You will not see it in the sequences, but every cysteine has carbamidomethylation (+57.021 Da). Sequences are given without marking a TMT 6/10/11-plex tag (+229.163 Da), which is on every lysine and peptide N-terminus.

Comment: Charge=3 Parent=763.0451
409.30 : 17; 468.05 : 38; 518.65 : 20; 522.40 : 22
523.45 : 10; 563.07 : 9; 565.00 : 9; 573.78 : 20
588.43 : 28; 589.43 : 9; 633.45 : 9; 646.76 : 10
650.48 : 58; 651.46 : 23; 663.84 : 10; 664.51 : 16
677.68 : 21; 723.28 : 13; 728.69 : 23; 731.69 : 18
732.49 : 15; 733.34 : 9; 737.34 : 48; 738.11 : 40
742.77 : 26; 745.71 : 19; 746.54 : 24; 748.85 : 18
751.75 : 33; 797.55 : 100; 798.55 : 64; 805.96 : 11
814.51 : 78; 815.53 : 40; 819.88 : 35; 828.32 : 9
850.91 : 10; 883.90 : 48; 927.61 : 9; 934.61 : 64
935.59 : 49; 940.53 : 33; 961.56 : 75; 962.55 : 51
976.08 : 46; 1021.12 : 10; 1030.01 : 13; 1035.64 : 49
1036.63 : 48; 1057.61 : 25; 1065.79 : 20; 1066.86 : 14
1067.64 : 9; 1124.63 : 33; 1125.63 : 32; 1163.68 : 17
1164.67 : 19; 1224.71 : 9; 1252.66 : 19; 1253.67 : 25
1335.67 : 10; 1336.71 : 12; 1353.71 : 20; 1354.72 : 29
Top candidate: PCTPEFYQTHFQLAYR
Est. probability: 0.99
Calculated monoisotopic mass: 2286.1095 Da
Matched intensity: 60%
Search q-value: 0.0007
Protein: Caspase-2 (CASP2, P42575)
Location: 178-193
Taxon: Homo sapiens
Order taken from the database: P1-T3, P4-E5, A14-R16
Fragment annotation:
409.30 : 17 [y3]; 468.05 : 38 [y7++]; 518.65 : 20 [y8++]; 522.40 : 22 [y4]
523.45 : 10 [y4 iso1]; 563.07 : 9 [none]; 565.00 : 9 [none]; 573.78 : 20 [none]
588.43 : 28 [b3]; 589.43 : 9 [b3 iso1]; 633.45 : 9 [y5-NH3]; 646.76 : 10 [none]
650.48 : 58 [y5]; 651.46 : 23 [y5 iso1]; 663.84 : 10 [y10++]; 664.51 : 16 [none]
677.68 : 21 [b9++]; 723.28 : 13 [none]; 728.69 : 23 [none]; 731.69 : 18 [none]
732.49 : 15 [none]; 733.34 : 9 [none]; 737.34 : 48 [y11++]; 738.11 : 40 [none]
742.77 : 26 [none]; 745.71 : 19 [none]; 746.54 : 24 [none]; 748.85 : 18 [none]
751.75 : 33 [none]; 797.55 : 100 [y6]; 798.55 : 64 [y6 iso1]; 805.96 : 11 [none]
814.51 : 78 [b5]; 815.53 : 40 [b5 iso1]; 819.88 : 35 [b11++]; 828.32 : 9 [none]
850.91 : 10 [none]; 883.90 : 48 [b12++]; 927.61 : 9 [none]; 934.61 : 64 [y7]
935.59 : 49 [y7 iso1]; 940.53 : 33 [none]; 961.56 : 75 [b6]; 962.55 : 51 [b6 iso1]
976.08 : 46 [none]; 1021.12 : 10 [none]; 1030.01 : 13 [none]; 1035.64 : 49 [y8]
1036.63 : 48 [none]; 1057.61 : 25 [none]; 1065.79 : 20 [none]; 1066.86 : 14 [none]
1067.64 : 9 [none]; 1124.63 : 33 [b7]; 1125.63 : 32 [none]; 1163.68 : 17 [y9]
1164.67 : 19 [none]; 1224.71 : 9 [none]; 1252.66 : 19 [b8]; 1253.67 : 25 [none]
1335.67 : 10 [none]; 1336.71 : 12 [none]; 1353.71 : 20 [b9]; 1354.72 : 29 [none]

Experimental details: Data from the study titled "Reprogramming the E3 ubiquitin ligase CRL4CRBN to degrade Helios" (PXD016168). Source species: Homo sapiens. Sample conditions: run type: fraction series; strain: Jurkat; material: cells; health: T-cell acute lymphoblastic leukemia cell line; time: 4 hours; tmt channels: vehicle (DMSO) x3, ALV1 1 µM, ALV2 1 µM; fraction: 14. Enzymatic digestion was performed using trypsin. Instrument: Orbitrap Fusion Lumos (fragmentation by CID). Fragments were measured at unit resolution, so match them within 0.5 m/z.